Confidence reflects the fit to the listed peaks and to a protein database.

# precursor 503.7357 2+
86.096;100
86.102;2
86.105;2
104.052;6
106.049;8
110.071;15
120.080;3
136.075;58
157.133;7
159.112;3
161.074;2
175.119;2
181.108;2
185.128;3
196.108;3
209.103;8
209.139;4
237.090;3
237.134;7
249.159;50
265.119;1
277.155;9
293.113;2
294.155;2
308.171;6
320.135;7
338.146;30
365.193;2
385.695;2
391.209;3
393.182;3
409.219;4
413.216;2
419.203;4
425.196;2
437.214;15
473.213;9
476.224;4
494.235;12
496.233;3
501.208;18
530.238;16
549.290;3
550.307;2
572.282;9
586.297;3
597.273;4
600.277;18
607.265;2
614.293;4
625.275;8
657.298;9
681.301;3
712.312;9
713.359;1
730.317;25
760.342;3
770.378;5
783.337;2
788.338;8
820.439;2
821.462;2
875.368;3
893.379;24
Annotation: y1 at 106.049 | y2 at 237.090 | y4 at 393.182 | y5 at 530.238 | y7 at 730.317 | y8 at 893.379 | b2 at 277.155 | b5 at 614.293 | b6 at 713.359 | b7 at 770.378 | b7++ at 385.695 | y7-H2O at 712.312 | y8-H2O at 875.368 | a2 at 249.159 | a5 at 586.297 | internal-AH-CO at 181.108 | internal-AH at 209.103 | internal-HV-CO at 209.139 | internal-HV at 237.134 | internal-YE-CO at 265.119 | internal-YE at 293.113 | internal-HVG at 294.155 | internal-AHV at 308.171 | internal-EAH-H2O at 320.135 | internal-EAH at 338.146 | internal-AHVG at 365.193 | internal-HVGM at 425.196 | internal-EAHV at 437.214 | internal-YEAH at 501.208 | imm L/I at 86.096 | imm M at 104.052 | imm H at 110.071 | imm Y at 136.075
Ranking:
1) IYEAHVGMS [99%]
Mods: none | Bond coverage: 7 of 8 | Neutral mass: 1005.457 Da | Peptide ends: one end was not made by the enzyme

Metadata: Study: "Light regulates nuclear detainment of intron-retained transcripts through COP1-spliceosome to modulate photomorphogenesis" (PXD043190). Source organism: Arabidopsis thaliana. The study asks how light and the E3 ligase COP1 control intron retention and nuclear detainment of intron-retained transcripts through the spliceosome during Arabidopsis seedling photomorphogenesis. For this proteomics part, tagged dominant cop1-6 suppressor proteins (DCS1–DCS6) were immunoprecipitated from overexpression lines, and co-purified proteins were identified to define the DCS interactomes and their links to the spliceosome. Recorded for this sample: genotype: DCS2 overexpression (YFP tag); treatment: immunoprecipitation bait DCS2 (YFP tag). Proteins were proteolysed with trypsin. Instrument: Orbitrap Fusion; fragmentation: HCD.